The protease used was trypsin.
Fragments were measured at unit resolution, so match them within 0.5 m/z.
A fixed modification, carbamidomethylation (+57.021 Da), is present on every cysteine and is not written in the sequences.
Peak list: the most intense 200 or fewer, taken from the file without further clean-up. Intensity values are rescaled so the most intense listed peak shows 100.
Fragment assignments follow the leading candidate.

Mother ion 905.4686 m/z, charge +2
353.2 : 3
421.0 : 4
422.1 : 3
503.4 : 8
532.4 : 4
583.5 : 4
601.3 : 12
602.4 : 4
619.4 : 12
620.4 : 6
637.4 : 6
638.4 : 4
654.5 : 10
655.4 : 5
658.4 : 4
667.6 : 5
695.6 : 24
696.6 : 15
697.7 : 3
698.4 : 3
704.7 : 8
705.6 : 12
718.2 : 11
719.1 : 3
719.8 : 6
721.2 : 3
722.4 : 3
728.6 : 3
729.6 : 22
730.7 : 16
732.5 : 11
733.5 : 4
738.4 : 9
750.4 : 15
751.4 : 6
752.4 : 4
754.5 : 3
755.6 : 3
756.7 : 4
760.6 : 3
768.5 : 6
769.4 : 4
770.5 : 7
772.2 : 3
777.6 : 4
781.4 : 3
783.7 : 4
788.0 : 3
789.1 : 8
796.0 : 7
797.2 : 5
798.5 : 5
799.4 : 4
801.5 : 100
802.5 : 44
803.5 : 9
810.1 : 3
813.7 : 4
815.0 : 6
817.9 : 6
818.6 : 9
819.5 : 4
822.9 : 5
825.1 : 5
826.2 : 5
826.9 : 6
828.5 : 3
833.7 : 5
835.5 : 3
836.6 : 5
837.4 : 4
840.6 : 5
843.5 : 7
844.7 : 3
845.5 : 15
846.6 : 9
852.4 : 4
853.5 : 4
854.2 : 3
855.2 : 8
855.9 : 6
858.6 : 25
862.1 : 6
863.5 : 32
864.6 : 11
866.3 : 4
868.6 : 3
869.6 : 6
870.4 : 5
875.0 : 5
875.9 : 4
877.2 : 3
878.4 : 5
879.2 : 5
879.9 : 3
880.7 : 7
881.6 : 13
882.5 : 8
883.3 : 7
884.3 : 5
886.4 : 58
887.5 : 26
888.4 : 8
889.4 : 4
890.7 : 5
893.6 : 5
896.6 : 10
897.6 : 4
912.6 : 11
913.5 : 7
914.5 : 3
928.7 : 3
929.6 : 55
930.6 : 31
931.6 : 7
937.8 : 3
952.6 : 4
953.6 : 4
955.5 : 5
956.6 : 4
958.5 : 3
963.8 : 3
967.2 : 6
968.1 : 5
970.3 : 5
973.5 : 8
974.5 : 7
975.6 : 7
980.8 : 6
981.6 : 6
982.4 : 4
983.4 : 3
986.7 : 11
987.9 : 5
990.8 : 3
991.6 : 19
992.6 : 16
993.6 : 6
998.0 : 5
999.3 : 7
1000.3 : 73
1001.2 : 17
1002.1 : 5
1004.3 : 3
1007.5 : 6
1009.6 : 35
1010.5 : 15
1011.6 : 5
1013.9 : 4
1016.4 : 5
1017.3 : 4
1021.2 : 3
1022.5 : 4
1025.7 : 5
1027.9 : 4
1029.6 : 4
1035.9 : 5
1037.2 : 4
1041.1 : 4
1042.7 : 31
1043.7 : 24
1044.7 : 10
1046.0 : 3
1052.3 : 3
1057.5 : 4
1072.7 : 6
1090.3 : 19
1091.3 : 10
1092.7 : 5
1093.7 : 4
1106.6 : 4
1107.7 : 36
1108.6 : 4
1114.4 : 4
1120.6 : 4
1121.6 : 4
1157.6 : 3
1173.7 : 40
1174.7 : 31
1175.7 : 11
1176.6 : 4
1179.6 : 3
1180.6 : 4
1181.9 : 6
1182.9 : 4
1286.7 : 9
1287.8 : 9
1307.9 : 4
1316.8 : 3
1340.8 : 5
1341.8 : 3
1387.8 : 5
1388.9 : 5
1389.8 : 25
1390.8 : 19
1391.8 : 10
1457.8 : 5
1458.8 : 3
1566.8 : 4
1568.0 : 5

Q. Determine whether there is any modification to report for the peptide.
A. No modification to report.

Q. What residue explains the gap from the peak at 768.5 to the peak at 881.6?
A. A gap of 113.1 fits leucine or isoleucine (L/I), residue mass 113.1.

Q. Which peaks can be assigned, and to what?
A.
532.4: y_6
801.5: y_9 +PTA
929.6: y_10 +Q
1042.7: y_11 +L
1173.7: y_12 +M
1286.7: y_13 +I
1387.8: y_14 +T
855.2: y_17++ +GTY
637.4: b_6
768.5: b_7 +M
881.6: b_8 +L
1009.6: b_9 +Q
1106.6: b_10 +P
912.6: y_10-NH3
619.4: b_6-H2O
750.4: b_7-H2O
863.5: b_8-H2O
991.6: b_9-H2O
896.6: prec-H2O++
620.4: b_6-H2O isotope
751.4: b_7-H2O isotope
802.5: y_9 isotope
864.6: b_8-H2O isotope
882.5: b_8 isotope
913.5: y_10-NH3 isotope
930.6: y_10 isotope
1010.5: b_9 isotope
1043.7: y_11 isotope
1174.7: y_12 isotope
1287.8: y_13 isotope
1388.9: y_14 isotope

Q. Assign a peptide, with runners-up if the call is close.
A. TGTYTIMLQPTAATAAAK
Estimated confidence: firm, 99%
Alternative assignments: -